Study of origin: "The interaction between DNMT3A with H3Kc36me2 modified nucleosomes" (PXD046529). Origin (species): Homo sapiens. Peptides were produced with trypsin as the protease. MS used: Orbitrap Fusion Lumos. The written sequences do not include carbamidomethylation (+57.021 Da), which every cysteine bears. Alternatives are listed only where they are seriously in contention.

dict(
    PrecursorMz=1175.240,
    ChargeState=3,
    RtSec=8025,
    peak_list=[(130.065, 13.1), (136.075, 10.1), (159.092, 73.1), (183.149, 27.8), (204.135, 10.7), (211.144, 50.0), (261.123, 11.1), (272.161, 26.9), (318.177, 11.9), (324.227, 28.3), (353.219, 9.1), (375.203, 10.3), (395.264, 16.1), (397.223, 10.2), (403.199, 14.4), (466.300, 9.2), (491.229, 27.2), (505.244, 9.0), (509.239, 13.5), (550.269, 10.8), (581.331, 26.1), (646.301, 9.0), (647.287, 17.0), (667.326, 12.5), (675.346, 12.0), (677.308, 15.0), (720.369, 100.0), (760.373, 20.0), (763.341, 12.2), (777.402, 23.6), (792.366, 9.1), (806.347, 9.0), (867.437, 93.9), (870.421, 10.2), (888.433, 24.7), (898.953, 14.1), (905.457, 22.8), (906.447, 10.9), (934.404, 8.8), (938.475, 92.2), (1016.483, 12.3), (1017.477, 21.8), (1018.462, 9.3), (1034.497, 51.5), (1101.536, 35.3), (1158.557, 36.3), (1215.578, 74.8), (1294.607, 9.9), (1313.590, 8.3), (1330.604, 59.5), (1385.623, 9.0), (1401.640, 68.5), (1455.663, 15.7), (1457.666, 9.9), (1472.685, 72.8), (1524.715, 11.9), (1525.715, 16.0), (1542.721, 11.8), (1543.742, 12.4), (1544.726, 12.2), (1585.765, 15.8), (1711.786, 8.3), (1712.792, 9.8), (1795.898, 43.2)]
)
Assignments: no assignments
Sequences that fit: no reliable match
Neutral mass: 3522.698 Da